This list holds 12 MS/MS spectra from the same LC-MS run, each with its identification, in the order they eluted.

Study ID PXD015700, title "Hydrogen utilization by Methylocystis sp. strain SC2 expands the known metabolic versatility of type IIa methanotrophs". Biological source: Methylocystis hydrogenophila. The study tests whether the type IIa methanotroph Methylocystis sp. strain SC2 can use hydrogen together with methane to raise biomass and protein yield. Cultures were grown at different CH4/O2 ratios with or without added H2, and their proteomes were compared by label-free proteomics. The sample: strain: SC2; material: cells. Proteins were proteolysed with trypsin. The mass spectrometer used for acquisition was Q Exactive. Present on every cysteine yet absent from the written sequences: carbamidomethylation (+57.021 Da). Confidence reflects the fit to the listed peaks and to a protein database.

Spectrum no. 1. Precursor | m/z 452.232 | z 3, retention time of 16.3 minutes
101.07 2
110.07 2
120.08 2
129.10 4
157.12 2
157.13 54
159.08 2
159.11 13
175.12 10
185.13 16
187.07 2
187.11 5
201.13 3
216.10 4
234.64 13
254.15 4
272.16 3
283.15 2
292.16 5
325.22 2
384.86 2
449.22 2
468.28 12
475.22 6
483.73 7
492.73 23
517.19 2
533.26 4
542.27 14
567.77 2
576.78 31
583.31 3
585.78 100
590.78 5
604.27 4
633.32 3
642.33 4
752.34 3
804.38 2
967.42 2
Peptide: ALSVSQADDHRR [0.99]
Assignments: 175.12 -> y1 | 468.28 -> y3 | 234.64 -> y3++ | 583.31 -> y4 | 292.16 -> y4++ | 449.22 -> y7++ | 492.73 -> y8++ | 542.27 -> y9++ | 585.78 -> y10++ | 642.33 -> y11++ | 185.13 -> b2 | 272.16 -> b3 | 283.15 -> y4-H2O++ | 752.34 -> y6-NH3 | 483.73 -> y8-H2O++ | 533.26 -> y9-H2O++ | 576.78 -> y10-H2O++ | 633.32 -> y11-H2O++ | 254.15 -> b3-H2O | 157.13 -> a2 | 159.08 -> int. AD-CO | 159.11 -> int. SV-CO | 187.07 -> int. AD | 187.11 -> int. SV | 201.13 -> int. LS | 216.10 -> int. SQ | 101.07 -> imm Q | 110.07 -> imm H

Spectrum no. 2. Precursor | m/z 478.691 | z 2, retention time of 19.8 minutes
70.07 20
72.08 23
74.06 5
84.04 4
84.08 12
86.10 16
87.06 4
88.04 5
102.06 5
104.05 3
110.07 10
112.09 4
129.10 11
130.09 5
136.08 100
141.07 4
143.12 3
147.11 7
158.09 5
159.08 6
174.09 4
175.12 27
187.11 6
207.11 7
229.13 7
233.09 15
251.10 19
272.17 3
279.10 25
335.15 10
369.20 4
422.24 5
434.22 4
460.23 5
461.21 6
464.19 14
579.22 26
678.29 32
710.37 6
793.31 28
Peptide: YDVDECR [0.99]
Assignments: 175.12 -> y1 | 335.15 -> y2 | 464.19 -> y3 | 579.22 -> y4 | 678.29 -> y5 | 793.31 -> y6 | 279.10 -> b2 | 158.09 -> y1-NH3 | 251.10 -> a2 | 72.08 -> imm V | 84.04 -> imm E-H2O | 88.04 -> imm D | 102.06 -> imm E | 112.09 -> imm R-NH3 | 136.08 -> imm Y

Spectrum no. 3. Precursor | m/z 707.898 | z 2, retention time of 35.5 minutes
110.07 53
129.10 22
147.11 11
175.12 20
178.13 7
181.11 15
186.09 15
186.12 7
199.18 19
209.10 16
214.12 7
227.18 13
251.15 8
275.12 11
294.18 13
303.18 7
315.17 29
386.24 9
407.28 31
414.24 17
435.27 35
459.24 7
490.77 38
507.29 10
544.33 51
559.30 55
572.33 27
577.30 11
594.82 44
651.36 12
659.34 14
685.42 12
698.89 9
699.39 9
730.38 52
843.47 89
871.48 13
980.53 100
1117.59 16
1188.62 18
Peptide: LIAHHLADQIGAR [0.99]
Source protein: Ribonuclease R (rnr, A0A3G8MCF2)
Assignments: 175.12 -> y1 | 303.18 -> y3 | 544.33 -> y5 | 659.34 -> y6 | 730.38 -> y7 | 843.47 -> y8 | 980.53 -> y9 | 490.77 -> y9++ | 1117.59 -> y10 | 559.30 -> y10++ | 1188.62 -> y11 | 594.82 -> y11++ | 651.36 -> y12++ | 227.18 -> b2 | 435.27 -> b4 | 572.33 -> b5 | 685.42 -> b6 | 871.48 -> b8 | 199.18 -> a2 | 407.28 -> a4 | 698.89 -> prec-H2O++ | 699.39 -> prec-NH3++ | 181.11 -> int. AH-CO | 209.10 -> int. AH | 251.15 -> int. HL | 275.12 -> int. HH | 459.24 -> int. IAHH | 110.07 -> imm H

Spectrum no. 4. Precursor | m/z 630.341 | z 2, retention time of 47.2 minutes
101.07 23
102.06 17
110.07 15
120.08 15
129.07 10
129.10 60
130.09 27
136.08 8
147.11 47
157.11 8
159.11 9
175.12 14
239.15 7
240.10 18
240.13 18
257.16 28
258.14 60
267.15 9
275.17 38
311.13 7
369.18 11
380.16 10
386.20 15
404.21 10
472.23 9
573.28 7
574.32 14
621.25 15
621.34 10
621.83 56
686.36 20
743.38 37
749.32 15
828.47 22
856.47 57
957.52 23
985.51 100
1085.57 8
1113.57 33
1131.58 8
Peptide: RWETIGLEQK [0.99]
Source protein: Isoleucine--tRNA ligase (ileS, A0A3G8M7B3)
Assignments: 147.11 -> y1 | 275.17 -> y2 | 404.21 -> y3 | 574.32 -> y5 | 472.23 -> b3 | 573.28 -> b4 | 686.36 -> b5 | 743.38 -> b6 | 856.47 -> b7 | 985.51 -> b8 | 1113.57 -> b9 | 129.10 -> y1-H2O | 130.09 -> y1-NH3 | 257.16 -> y2-H2O | 258.14 -> y2-NH3 | 386.20 -> y3-H2O | 828.47 -> a7 | 957.52 -> a8 | 1085.57 -> a9 | 621.83 -> prec-NH3++ | 101.07 -> imm Q | 102.06 -> imm E

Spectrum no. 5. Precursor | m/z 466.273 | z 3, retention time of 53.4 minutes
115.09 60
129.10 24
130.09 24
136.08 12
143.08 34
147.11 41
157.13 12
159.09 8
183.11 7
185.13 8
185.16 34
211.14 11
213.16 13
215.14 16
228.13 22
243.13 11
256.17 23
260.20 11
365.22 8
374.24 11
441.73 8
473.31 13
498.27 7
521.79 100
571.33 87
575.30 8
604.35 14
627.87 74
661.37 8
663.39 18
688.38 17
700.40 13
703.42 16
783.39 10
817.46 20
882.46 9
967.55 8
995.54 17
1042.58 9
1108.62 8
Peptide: AALVWRPQNTIK [0.99]
Assignments: 147.11 -> y1 | 260.20 -> y2 | 700.40 -> y6 | 1042.58 -> y8 | 521.79 -> y8++ | 571.33 -> y9++ | 627.87 -> y10++ | 663.39 -> y11++ | 143.08 -> b2 | 256.17 -> b3 | 129.10 -> y1-H2O | 130.09 -> y1-NH3 | 115.09 -> a2 | 157.13 -> int. AL-CO | 185.13 -> int. AL | 185.16 -> int. LV-CO | 213.16 -> int. LV | 215.14 -> int. TI | 159.09 -> imm W

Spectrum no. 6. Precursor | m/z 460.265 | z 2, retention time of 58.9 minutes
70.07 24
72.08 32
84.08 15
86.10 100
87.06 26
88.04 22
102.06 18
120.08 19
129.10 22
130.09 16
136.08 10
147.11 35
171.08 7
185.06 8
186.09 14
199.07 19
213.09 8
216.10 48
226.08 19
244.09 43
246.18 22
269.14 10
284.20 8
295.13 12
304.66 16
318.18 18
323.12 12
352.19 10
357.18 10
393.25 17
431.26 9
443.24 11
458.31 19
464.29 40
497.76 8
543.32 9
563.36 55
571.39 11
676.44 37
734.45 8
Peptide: NEIVAFVK [0.99]
Assignments: 147.11 -> y1 | 246.18 -> y2 | 393.25 -> y3 | 464.29 -> y4 | 563.36 -> y5 | 676.44 -> y6 | 244.09 -> b2 | 357.18 -> b3 | 129.10 -> y1-H2O | 130.09 -> y1-NH3 | 226.08 -> b2-H2O | 87.06 -> a1 | 216.10 -> a2 | 284.20 -> int. IVA | 318.18 -> int. VAF | 431.26 -> int. IVAF | 72.08 -> imm V | 84.08 -> imm K-NH3 | 86.10 -> imm L/I | 102.06 -> imm E | 120.08 -> imm F

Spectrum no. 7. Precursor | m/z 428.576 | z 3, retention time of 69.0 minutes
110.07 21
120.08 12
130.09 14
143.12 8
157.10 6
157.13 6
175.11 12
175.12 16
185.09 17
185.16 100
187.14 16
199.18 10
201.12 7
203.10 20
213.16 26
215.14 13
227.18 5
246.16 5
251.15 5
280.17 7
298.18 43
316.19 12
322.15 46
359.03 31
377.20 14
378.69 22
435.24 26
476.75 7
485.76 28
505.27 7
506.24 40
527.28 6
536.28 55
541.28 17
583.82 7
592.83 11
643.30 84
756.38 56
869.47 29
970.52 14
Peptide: VLTTLLHEMAR [0.99]
Assignments: 175.12 -> y1 | 246.16 -> y2 | 377.20 -> y3 | 506.24 -> y4 | 643.30 -> y5 | 322.15 -> y5++ | 756.38 -> y6 | 378.69 -> y6++ | 869.47 -> y7 | 435.24 -> y7++ | 970.52 -> y8 | 485.76 -> y8++ | 536.28 -> y9++ | 592.83 -> y10++ | 213.16 -> b2 | 476.75 -> y8-H2O++ | 527.28 -> y9-H2O++ | 583.82 -> y10-H2O++ | 185.16 -> a2 | 175.11 -> int. TT-CO | 185.09 -> int. TT-H2O | 187.14 -> int. LT-CO | 199.18 -> int. LL-CO | 203.10 -> int. TT | 215.14 -> int. LT | 227.18 -> int. LL | 251.15 -> int. LH | 298.18 -> int. LTT-H2O | 316.19 -> int. LTT | 110.07 -> imm H

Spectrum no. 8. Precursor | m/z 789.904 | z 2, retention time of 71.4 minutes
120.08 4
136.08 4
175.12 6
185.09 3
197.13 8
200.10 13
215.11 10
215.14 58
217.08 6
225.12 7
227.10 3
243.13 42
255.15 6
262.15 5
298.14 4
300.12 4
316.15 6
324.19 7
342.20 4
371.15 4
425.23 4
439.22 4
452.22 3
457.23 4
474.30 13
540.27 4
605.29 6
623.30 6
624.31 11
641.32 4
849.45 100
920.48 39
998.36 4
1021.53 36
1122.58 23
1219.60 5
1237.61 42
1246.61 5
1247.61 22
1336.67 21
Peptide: EIVDTTAPYDLVSR [0.99]
Source protein: UDP-N-acetylglucosamine 1-carboxyvinyltransferase (murA, A0ABX6EJA8)
Assignments: 175.12 -> y1 | 262.15 -> y2 | 474.30 -> y4 | 849.45 -> y7 | 425.23 -> y7++ | 920.48 -> y8 | 1021.53 -> y9 | 1122.58 -> y10 | 1237.61 -> y11 | 1336.67 -> y12 | 243.13 -> b2 | 342.20 -> b3 | 457.23 -> b4 | 1219.60 -> y11-H2O | 225.12 -> b2-H2O | 324.19 -> b3-H2O | 439.22 -> b4-H2O | 540.27 -> b5-H2O | 641.32 -> b6-H2O | 215.14 -> a2 | 217.08 -> int. DT | 298.14 -> int. VDT-H2O | 316.15 -> int. VDT | 136.08 -> imm Y

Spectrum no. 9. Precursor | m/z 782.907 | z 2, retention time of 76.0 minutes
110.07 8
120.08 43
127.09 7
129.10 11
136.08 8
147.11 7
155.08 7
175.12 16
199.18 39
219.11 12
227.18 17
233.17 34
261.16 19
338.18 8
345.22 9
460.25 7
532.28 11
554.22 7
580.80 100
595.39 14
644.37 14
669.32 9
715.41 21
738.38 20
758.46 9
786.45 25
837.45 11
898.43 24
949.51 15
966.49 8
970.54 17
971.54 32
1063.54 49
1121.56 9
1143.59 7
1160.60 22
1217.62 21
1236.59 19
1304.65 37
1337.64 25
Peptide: LFSGPPEVSEAIYR [0.99]
Assignments: 175.12 -> y1 | 338.18 -> y2 | 738.38 -> y6 | 837.45 -> y7 | 966.49 -> y8 | 1063.54 -> y9 | 532.28 -> y9++ | 1160.60 -> y10 | 580.80 -> y10++ | 1217.62 -> y11 | 1304.65 -> y12 | 261.16 -> b2 | 233.17 -> a2 | 127.09 -> int. GP-CO | 155.08 -> int. GP | 120.08 -> imm F | 136.08 -> imm Y

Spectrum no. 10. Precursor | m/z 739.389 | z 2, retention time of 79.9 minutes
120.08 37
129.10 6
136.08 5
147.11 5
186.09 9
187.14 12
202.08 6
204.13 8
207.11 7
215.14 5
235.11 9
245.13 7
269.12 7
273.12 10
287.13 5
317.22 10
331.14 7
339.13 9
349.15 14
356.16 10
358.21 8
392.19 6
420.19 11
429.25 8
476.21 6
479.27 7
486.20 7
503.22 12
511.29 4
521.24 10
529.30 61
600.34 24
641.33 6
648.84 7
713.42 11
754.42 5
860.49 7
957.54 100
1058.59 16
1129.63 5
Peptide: FSNATPFLAPDLGK [0.99]
Assignments: 147.11 -> y1 | 204.13 -> y2 | 317.22 -> y3 | 529.30 -> y5 | 600.34 -> y6 | 713.42 -> y7 | 860.49 -> y8 | 957.54 -> y9 | 479.27 -> y9++ | 1058.59 -> y10 | 1129.63 -> y11 | 235.11 -> b2 | 349.15 -> b3 | 420.19 -> b4 | 521.24 -> b5 | 129.10 -> y1-H2O | 511.29 -> y5-H2O | 331.14 -> b3-H2O | 503.22 -> b5-H2O | 207.11 -> a2 | 392.19 -> a4 | 186.09 -> int. NA | 202.08 -> int. SN | 245.13 -> int. PF | 269.12 -> int. NAT-H2O | 273.12 -> int. SNA | 287.13 -> int. NAT | 358.21 -> int. PFL | 429.25 -> int. PFLA | 641.33 -> int. PFLAPD | 120.08 -> imm F

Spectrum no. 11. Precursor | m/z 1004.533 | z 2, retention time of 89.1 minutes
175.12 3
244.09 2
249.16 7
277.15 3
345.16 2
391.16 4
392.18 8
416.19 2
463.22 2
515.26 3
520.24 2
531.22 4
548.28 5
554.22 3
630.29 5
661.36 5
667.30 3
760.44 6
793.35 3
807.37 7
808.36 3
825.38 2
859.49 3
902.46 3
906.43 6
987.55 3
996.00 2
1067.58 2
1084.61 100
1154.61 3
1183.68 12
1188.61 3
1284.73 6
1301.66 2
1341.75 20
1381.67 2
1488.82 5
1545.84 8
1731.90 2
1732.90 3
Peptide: YIDAGFGTVPGAVVLSAQSR [0.90]
Assignments: 175.12 -> y1 | 548.28 -> y5 | 661.36 -> y6 | 760.44 -> y7 | 859.49 -> y8 | 987.55 -> y10 | 1084.61 -> y11 | 1183.68 -> y12 | 1284.73 -> y13 | 1341.75 -> y14 | 1488.82 -> y15 | 1545.84 -> y16 | 1731.90 -> y18 | 277.15 -> b2 | 392.18 -> b3 | 463.22 -> b4 | 520.24 -> b5 | 667.30 -> b6 | 825.38 -> b8 | 1067.58 -> y11-NH3 | 807.37 -> b8-H2O | 906.43 -> b9-H2O | 249.16 -> a2 | 996.00 -> prec-NH3++ | 244.09 -> int. DAG | 391.16 -> int. DAGF | 1732.90 -> y18 isotope

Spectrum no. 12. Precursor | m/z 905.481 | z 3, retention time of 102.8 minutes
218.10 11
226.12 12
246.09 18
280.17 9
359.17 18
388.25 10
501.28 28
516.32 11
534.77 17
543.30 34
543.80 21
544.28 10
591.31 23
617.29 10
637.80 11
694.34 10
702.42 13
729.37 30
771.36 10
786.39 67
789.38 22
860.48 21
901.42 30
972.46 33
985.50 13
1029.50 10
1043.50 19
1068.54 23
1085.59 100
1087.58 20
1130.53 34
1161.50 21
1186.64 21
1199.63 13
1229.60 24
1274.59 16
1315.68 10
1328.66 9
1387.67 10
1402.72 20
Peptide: SPEGFVATPVTLLSETPQSASVQGALK [0.90]
Assignments: 388.25 -> y4 | 516.32 -> y5 | 702.42 -> y7 | 860.48 -> y9 | 1085.59 -> y11 | 543.30 -> y11++ | 1186.64 -> y12 | 1315.68 -> y13 | 1402.72 -> y14 | 617.29 -> b6 | 789.38 -> b8 | 985.50 -> b10 | 1199.63 -> b12 | 771.36 -> b8-H2O | 1068.54 -> b11-H2O